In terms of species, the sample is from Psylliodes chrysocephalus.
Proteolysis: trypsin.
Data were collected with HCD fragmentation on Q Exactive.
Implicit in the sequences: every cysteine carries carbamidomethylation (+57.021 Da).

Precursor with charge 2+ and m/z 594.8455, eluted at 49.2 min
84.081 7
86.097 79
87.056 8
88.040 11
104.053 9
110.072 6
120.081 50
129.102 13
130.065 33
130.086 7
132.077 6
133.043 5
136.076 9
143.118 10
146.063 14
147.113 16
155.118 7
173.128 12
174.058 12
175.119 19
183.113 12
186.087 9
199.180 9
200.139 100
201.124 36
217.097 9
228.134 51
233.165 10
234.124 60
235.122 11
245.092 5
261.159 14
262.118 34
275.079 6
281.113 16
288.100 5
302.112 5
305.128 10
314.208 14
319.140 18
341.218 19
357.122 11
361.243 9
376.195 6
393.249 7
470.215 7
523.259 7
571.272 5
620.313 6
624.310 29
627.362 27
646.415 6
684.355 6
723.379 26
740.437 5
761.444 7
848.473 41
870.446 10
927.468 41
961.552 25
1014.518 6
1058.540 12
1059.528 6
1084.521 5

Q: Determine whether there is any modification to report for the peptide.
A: Modifications to report: none.

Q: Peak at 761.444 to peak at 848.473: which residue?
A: Peak-to-peak difference 87.029; matches serine (S), residue mass 87.032.

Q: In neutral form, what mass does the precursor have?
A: 1187.676 Da, which is the difference m/z − 1.00728 multiplied by 2.

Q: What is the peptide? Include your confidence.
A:
1) NLISDATLTIK - high, 99%

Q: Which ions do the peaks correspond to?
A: a2 = 200.139, imm L/I = 86.097, b2 = 228.134, y8 = 848.473, y9 = 961.552, b3 = 341.218, y1 = 147.113, int(LIS) = 314.208, y1-H2O = 129.102, imm D = 88.040, y3 = 361.243, a1 = 87.056, y1-NH3 = 130.086, y7 = 761.444, imm K-NH3 = 84.081, y6 = 646.415